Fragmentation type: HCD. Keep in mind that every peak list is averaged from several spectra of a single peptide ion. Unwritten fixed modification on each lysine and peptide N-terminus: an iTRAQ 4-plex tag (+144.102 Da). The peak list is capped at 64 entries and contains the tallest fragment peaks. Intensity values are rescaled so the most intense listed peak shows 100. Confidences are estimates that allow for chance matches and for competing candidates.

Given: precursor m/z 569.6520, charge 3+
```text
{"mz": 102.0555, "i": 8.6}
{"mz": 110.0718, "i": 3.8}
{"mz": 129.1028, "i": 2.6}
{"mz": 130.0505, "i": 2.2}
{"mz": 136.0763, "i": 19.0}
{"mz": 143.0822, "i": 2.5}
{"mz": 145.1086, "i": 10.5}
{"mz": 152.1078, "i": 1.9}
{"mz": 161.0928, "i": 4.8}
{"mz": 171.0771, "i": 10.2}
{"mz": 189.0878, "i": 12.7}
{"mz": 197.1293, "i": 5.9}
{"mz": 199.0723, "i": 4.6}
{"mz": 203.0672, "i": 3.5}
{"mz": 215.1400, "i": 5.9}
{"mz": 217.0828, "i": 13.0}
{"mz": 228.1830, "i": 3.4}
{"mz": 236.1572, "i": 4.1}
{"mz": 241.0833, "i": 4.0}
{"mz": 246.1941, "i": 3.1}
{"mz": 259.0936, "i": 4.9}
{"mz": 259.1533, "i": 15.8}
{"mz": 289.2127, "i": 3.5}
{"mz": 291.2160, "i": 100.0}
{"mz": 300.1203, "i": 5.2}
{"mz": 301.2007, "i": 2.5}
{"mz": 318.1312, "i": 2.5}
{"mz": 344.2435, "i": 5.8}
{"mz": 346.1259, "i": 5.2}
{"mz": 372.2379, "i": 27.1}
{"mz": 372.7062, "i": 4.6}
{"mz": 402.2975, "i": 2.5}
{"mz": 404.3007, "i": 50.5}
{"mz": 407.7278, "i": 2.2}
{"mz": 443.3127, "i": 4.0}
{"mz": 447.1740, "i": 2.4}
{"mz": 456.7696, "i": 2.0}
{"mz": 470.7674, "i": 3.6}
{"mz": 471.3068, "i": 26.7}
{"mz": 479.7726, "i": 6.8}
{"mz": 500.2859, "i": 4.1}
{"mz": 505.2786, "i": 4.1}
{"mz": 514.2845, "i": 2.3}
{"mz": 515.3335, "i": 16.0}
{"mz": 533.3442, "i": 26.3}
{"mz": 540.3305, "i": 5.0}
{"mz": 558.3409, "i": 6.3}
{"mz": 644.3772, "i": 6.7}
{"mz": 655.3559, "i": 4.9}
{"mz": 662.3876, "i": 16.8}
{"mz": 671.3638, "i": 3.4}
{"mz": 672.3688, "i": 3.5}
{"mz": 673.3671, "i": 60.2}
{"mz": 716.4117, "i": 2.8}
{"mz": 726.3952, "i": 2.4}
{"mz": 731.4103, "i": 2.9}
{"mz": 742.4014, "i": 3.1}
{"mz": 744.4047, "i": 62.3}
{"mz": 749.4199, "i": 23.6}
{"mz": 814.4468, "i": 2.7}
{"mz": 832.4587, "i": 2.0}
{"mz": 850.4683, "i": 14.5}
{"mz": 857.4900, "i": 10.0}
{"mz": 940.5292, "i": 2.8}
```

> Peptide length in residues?
Peptide length = 13 residues.

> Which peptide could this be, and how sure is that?
NIVSDALTSEEIK (0.99)

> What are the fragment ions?
Imm-E 102.0555; whole tag 145.1086; internal-TS-28 161.0928; internal-TS-18 171.0771; internal-TS 189.0878; internal-LT-18 197.1293; internal-SE-18 199.0723; internal-SD 203.0672; internal-LT 215.1400; internal-SE 217.0828; internal-EE-18 241.0833; internal-EE 259.0936; b1 259.1533; y1 291.2160; internal-TSE-18 300.1203; internal-TSE 318.1312; a2 344.2435; internal-SEE 346.1259; b2 372.2379; y2 404.3007; a3 443.3127; internal-TSEE 447.1740; b3 471.3068; y3-18 515.3335; y3 533.3442; b4-18 540.3305; b4 558.3409; y4-18 644.3772; b5-18 655.3559; y4 662.3876; b5 673.3671; a6 716.4117; b6-18 726.3952; y5-18 731.4103; b6 744.4047; y5 749.4199; y6-18 832.4587; y6 850.4683; b7 857.4900; b8-18 940.5292

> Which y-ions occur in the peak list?
y1, y2, y3, y4, y5 and y6.